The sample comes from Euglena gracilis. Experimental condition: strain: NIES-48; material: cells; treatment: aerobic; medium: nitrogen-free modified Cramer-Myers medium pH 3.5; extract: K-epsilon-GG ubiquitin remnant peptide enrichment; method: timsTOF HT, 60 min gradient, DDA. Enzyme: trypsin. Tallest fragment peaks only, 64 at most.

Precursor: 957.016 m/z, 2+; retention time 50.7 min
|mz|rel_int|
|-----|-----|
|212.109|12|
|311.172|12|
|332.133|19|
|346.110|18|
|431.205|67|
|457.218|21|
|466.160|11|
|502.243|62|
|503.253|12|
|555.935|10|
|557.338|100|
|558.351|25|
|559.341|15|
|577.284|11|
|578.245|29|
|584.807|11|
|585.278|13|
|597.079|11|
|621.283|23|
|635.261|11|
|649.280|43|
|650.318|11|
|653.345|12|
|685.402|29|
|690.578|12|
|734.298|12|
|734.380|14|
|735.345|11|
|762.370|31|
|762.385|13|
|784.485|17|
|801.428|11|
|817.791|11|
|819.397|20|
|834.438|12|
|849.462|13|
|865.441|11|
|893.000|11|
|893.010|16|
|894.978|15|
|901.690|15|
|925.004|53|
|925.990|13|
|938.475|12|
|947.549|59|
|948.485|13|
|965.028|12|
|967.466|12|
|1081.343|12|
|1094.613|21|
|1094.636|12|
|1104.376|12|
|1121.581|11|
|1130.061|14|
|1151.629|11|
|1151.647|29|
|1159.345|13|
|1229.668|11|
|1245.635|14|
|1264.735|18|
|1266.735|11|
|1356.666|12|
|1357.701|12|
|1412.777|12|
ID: LAM[Oxidation]VAM[Oxidation]LGFYVQPLVTK [high]
Calculated monoisotopic mass: 1912.0202 Da | Intensity explained: 28% | Precursor neutral mass: 1912.017 Da | Stretches of unproven order: L1-M6, P13-K17
Peak labels: 947.55: y8, 925.00: parent-64^2+, 649.28: b6, 685.40: y6, 1151.65: y10, 819.40: b8, 1264.74: y11, 784.49: y7, 734.38: a7, 948.49: parent-17^2+, 762.39: b7, 1094.64: y9, 1356.67: b12, 801.43: b8-18